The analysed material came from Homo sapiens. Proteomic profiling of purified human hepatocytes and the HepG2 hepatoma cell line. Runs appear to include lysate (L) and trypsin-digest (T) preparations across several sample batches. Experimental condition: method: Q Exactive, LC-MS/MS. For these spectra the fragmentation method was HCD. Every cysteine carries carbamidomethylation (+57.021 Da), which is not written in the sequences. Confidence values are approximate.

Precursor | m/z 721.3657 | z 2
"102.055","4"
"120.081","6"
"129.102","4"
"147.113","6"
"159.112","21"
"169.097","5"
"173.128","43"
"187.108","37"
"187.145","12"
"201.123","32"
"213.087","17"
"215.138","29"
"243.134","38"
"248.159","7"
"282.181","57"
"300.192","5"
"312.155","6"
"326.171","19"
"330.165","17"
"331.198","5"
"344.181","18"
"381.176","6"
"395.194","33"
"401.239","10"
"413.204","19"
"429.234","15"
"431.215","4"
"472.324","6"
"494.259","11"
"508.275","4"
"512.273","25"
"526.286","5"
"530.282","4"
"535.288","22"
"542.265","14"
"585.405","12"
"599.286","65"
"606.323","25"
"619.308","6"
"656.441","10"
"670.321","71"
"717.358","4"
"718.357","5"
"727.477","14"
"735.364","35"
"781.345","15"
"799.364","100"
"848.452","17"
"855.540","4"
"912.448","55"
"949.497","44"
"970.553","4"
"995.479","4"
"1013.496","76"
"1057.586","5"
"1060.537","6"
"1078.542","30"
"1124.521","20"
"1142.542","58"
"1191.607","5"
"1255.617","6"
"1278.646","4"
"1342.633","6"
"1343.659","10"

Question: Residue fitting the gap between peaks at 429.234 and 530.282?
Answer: Peak-to-peak difference 101.048; matches threonine (T), residue mass 101.048.

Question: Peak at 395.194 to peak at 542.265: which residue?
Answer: The gap amounts to 147.071; the matching residue is phenylalanine (F) at residue mass 147.068.

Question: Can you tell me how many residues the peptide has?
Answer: Length: 13 residues.

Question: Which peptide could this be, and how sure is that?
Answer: VSIETIEAGFM[Oxidation]TK, 0.99

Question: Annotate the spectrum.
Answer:
102.055: immonium E
120.081: immonium F
129.102: y1-H2O
147.113: y1
159.112: a2
169.097: b2-H2O
173.128: internal SI-CO
187.108: b2
187.145: internal TI-CO
201.123: internal SI
215.138: internal TI
243.134: internal IE
248.159: y2
282.181: b3-H2O
300.192: b3
312.155: internal SIE-H2O
326.171: internal IET-H2O
330.165: internal SIE
331.198: y3-CH4SO
344.181: internal IET
395.194: y3
401.239: a4
429.234: b4
431.215: internal SIET
512.273: b5-H2O
530.282: b5
535.288: y5-CH4SO
542.265: y4
599.286: y5
606.323: y6-CH4SO
619.308: y11-H2O^2
670.321: y6
735.364: y7-CH4SO
781.345: y7-H2O
799.364: y7
848.452: y8-CH4SO
912.448: y8
949.497: y9-CH4SO
995.479: y9-H2O
1013.496: y9
1078.542: y10-CH4SO
1124.521: y10-H2O
1142.542: y10
1255.617: y11

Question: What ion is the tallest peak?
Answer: Peak m/z 799.364 -> y7: the last 7 residues (EAGFMTK), charge 1+.

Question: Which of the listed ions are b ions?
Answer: b2, b3, b4 and b5.